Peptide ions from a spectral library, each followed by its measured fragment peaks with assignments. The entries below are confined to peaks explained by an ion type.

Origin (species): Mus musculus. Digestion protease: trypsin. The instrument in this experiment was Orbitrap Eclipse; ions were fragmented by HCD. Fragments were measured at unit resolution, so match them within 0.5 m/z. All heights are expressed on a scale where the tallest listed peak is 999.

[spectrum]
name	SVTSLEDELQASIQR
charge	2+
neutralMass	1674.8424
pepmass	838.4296
Peak|Product m/z|I(rel)|ion
1|1059.6|999|y9
2|574.4|721|y5
3|503.3|518|y4
4|732.3|490|b7
5|187.1|422|b2
6|357.2|411|b4-H2O
7|815.3|391|y7
8|702.2|344|y6
9|829.9|330|precursor-H2O++
10|944.6|329|y8
11|303.1|280|y2
12|470.3|202|b5-H2O
13|861.2|190|b8
14|974.5|182|b9
ID confidence: 99%